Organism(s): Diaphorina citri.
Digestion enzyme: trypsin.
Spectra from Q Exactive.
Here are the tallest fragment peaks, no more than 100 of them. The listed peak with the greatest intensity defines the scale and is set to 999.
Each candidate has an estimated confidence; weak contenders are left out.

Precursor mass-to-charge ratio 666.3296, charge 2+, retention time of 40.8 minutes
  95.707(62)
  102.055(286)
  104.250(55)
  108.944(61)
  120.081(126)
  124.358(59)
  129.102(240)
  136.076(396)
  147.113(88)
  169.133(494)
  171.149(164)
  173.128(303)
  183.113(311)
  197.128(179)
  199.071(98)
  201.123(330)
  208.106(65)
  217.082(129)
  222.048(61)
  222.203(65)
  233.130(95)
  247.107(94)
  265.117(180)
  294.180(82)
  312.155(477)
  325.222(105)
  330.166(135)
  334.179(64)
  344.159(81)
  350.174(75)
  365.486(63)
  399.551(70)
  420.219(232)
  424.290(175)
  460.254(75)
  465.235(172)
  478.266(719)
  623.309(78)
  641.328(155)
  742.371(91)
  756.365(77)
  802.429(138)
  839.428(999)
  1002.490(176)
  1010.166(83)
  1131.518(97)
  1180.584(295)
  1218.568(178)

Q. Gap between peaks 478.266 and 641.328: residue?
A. Subtraction gives 163.062, which matches the residue mass of tyrosine (Y) (163.063).

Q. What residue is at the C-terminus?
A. Lysine, i.e. K.

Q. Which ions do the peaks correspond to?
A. y1+ at 147.113, y2+ at 294.180, y4+ at 478.266, y5+ at 641.328, y6+ at 742.371, y7+ at 839.428, y7++ at 420.219, y8+ at 1002.490, y10+ at 1218.568, b2+ at 201.123, b3+ at 330.166, y1-H2O+ at 129.102, y4-H2O+ at 460.254, y5-H2O+ at 623.309, b2-H2O+ at 183.113, b3-H2O+ at 312.155, a2+ at 173.128, SE-H2O internal at 199.071, SE internal at 217.082, TY-H2O internal at 247.107, TY internal at 265.117, imm E at 102.055, imm F at 120.081, imm Y at 136.076

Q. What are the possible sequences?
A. ISEYPTYPSFK
ID confidence: 99%

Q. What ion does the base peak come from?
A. mz=839.428; ion=y7+; description=the last 7 residues (PTYPSFK), charge 1+

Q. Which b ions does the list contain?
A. b2 and b3.

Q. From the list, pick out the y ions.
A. y1, y2, y4, y5, y6, y7, y8 and y10.

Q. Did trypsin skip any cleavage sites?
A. No, none.